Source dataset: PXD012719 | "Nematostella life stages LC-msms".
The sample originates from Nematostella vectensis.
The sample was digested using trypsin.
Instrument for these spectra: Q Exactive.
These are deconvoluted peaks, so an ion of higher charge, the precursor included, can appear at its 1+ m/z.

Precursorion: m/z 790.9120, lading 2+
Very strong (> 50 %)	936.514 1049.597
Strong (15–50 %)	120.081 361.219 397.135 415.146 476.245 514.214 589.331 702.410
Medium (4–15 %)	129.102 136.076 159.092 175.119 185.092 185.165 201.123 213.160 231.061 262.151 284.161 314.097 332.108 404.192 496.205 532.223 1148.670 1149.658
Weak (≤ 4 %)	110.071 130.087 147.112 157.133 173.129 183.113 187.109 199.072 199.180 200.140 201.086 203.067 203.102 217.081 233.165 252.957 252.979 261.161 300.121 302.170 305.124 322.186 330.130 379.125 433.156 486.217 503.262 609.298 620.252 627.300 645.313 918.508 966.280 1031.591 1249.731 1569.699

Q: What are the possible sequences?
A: DDTTVIFSLLDVSR (confidence 0.99)

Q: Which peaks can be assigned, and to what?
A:
| m/z | ion |
|---|---|
| 120.081 | Imm-F |
| 173.129 | internal TV-CO |
| 175.119 | y_1 |
| 183.113 | internal TV-H2O |
| 185.092 | internal TT-H2O |
| 185.165 | internal VI-CO |
| 187.109 | internal VS |
| 199.072 | internal DT-H2O |
| 201.123 | internal TV |
| 203.067 | a_2 |
| 203.102 | internal TT |
| 213.160 | internal VI |
| 217.081 | internal DT |
| 231.061 | b_2 |
| 233.165 | internal IF-CO |
| 261.161 | internal IF |
| 262.151 | y_2 |
| 284.161 | internal TTV-H2O |
| 302.170 | internal TTV |
| 314.097 | b_3-H2O |
| 332.108 | b_3 |
| 361.219 | y_3 |
| 415.146 | b_4-H2O |
| 433.156 | b_4 |
| 476.245 | y_4 |
| 514.214 | b_5-H2O |
| 532.223 | b_5 |
| 589.331 | y_5 |
| 627.300 | b_6-H2O |
| 645.313 | b_6 |
| 702.410 | y_6 |
| 918.508 | y_8-H2O |
| 936.514 | y_8 |
| 1031.591 | y_9-H2O |
| 1049.597 | y_9 |
| 1148.670 | y_10 |
| 1249.731 | y_11 |

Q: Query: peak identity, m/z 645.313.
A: The m/z 645.313 peak is b_6, meaning the first 6 residues (DDTTVI), charge 1+.

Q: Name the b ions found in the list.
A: b2, b3, b4, b5 and b6.

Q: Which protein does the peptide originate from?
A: Uncharacterized protein (NEMVEDRAFT_v1g213955, A7SL33), residues 158 to 171.

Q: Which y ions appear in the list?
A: y1, y2, y3, y4, y5, y6, y8, y9, y10 and y11.